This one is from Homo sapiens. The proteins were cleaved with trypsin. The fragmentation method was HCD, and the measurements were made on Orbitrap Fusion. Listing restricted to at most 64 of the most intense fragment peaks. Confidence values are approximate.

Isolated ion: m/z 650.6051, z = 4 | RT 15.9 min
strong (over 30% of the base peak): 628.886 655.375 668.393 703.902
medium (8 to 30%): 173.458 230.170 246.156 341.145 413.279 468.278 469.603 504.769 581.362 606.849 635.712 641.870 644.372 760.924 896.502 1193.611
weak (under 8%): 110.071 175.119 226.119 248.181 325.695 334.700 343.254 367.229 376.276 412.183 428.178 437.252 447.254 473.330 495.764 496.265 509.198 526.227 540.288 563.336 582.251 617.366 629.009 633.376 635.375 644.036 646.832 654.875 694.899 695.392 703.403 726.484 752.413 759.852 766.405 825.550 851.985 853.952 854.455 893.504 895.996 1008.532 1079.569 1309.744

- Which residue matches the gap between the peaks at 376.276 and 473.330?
  The distance between the peaks is 97.054, which fits the residue mass of proline (P), 97.053.

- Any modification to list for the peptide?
  Yes. To be listed: a TMT 6/10/11-plex tag on the N-terminus, deamidation on N7 and a TMT 6/10/11-plex tag on K20.

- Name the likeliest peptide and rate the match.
  [TMT6plex]-HTLSPQN[Deamidated]ANPPSGQDVPRPK[TMT6plex] [99%]

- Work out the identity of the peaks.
  y1	376.276
y2	473.330
y4	726.484
y5	825.550
y5++	413.279
y8++	563.336
y9++	606.849
y10	1309.744
y10++	655.375
y10+++	437.252
y11++	703.902
y11+++	469.603
y12++	760.924
y14++	853.952
b1	367.229
b2	468.278
b3	581.362
b4	668.393
b4++	334.700
b6	893.504
b6++	447.254
b7	1008.532
b7++	504.769
b8	1079.569
b8++	540.288
b9	1193.611
y11-H2O++	694.899
y11-NH3++	695.392
y12-NH3++	752.413
b4-H2O++	325.695
b7-H2O++	495.764
internal PQ	226.119
internal PQN[Deamidated]	341.145
internal PQN[Deamidated]A	412.183
internal SPQN[Deamidated]	428.178
internal PQN[Deamidated]AN	526.227
internal PPSGQD	582.251
immonium H	110.071
intact tag	230.170
y14++ 13C	854.455

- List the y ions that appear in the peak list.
  y1, y2, y4, y5, y8, y9, y10, y11, y12 and y14.